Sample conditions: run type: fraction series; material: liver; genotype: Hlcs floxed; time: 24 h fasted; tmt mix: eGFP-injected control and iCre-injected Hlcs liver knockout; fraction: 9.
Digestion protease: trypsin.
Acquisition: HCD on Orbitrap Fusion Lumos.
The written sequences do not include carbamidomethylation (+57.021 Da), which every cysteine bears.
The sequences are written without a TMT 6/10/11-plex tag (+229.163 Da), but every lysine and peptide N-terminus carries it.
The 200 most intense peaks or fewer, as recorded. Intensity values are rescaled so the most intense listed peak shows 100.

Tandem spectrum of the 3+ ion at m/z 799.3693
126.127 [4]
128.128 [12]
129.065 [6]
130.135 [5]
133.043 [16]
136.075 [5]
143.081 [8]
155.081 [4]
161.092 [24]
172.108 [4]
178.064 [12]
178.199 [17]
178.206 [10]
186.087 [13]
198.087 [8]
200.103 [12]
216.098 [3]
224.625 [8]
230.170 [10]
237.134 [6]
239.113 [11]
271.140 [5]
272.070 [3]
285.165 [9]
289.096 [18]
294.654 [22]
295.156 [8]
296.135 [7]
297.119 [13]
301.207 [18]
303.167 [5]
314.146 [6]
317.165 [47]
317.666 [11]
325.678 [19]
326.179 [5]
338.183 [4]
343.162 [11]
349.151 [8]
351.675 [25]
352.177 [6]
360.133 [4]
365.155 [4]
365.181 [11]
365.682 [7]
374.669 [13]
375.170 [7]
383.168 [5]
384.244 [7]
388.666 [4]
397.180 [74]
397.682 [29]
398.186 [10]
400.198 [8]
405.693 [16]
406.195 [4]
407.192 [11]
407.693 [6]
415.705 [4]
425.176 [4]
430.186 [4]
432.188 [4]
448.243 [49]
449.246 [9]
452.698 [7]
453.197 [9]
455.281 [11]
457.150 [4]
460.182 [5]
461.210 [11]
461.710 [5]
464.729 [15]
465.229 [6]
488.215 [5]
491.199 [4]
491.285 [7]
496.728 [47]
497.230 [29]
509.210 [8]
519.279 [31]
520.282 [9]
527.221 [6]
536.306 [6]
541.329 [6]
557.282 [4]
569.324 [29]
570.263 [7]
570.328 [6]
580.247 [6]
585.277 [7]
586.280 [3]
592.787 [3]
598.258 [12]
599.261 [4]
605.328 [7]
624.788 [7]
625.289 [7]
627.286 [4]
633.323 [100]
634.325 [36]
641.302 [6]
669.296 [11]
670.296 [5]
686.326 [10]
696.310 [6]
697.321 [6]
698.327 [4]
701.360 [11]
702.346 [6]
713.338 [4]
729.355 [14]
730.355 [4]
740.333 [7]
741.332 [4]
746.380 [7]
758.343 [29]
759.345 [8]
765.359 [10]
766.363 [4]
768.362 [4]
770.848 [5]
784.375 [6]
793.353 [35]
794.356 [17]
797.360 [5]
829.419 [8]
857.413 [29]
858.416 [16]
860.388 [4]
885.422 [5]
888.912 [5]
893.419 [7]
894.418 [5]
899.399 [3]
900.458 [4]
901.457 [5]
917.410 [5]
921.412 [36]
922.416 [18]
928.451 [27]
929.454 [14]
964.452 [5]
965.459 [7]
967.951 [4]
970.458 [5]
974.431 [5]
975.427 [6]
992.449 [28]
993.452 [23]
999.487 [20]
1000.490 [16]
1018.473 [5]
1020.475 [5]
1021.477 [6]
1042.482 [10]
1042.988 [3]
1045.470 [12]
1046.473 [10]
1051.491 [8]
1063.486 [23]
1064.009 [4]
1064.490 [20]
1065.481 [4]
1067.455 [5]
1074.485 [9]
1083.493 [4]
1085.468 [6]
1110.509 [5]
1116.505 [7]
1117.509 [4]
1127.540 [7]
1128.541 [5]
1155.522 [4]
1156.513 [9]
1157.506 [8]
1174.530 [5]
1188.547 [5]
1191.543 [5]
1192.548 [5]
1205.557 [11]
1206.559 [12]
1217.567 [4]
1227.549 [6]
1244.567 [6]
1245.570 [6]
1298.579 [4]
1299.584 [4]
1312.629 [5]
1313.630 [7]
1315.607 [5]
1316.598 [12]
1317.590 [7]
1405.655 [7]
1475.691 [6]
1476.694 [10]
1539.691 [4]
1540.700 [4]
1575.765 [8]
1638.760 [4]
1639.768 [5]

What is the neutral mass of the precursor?
By the relation M = (m/z − 1.00728) × 3, M is 2395.086 Da.

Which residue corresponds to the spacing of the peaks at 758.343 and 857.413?
Taking the difference yields 99.070, in agreement with valine (V), residue mass 99.068.

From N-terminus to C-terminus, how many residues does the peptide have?
It contains 22 residues.

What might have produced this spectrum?
1. AM[Oxidation]ANCQAAQGQYVHTGSSGAAA (high)

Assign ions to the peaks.
y2+ = 161.09; y9+ = 758.34; y10+ = 857.41; y11+ = 1020.48; y13+ = 1205.56; y16+ = 1475.69; b1+ = 301.21; b2+ = 448.24; b3+ = 519.28; b4+ = 633.32; b5+ = 793.35; b6+ = 921.41; b7+ = 992.45; b8+ = 1063.49; b9+ = 1191.54; b12+ = 1539.69; b13+ = 1638.76; y2-H2O+ = 143.08; y4-H2O+ = 271.14; y9-H2O+ = 740.33; y14-H2O+ = 1315.61; y14-NH3+ = 1316.60; b2-CH4SO+ = 384.24; b3-CH4SO+ = 455.28; b4-CH4SO+ = 569.32; b5-CH4SO+ = 729.36; b7-CH4SO+ = 928.45; b7-H2O+ = 974.43; b7-NH3+ = 975.43; b8-CH4SO+ = 999.49; b8-H2O+ = 1045.47; b9-CH4SO+ = 1127.54; b11-CH4SO+ = 1312.63; b19-NH3++ = 1074.49; a3+ = 491.29; a4+ = 605.33; a5+ = 765.36; a6+ = 893.42; a7+ = 964.45; internal-SGA-H2O = 198.09; internal-GAA = 200.10; internal-SGA = 216.10; internal-HTG = 296.14; internal-QGQ = 314.15; internal-VHT = 338.18; internal-GQY = 349.15; internal-CQA = 360.13; internal-HTGS = 383.17; internal-YVH = 400.20; imm C(cam) = 133.04; imm Y = 136.08; intact tag = 230.17; reporter ion = 126.13; reporter ion = 128.13; reporter ion = 130.14; b2+ 13C = 449.25; b3+ 13C = 520.28; b4-CH4SO+ 13C = 570.33; b4+ 13C = 634.33; b5-CH4SO+ 13C = 730.36; y9-H2O+ 13C = 741.33; y9+ 13C = 759.35; a5+ 13C = 766.36; b5+ 13C = 794.36; y10+ 13C = 858.42; a6+ 13C = 894.42; b6+ 13C = 922.42; b7-CH4SO+ 13C = 929.45; b7+ 13C = 993.45; b8-CH4SO+ 13C = 1000.49; y11+ 13C = 1021.48; b8-H2O+ 13C = 1046.47; b8+ 13C = 1064.49; b9-CH4SO+ 13C = 1128.54; b9+ 13C = 1192.55; y13+ 13C = 1206.56; b11-CH4SO+ 13C = 1313.63; y14-NH3+ 13C = 1317.59; y16+ 13C = 1476.69; b12+ 13C = 1540.70; b13+ 13C = 1639.77

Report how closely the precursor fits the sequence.
With a calculated m/z of 799.3689, the error comes to +0.5 ppm.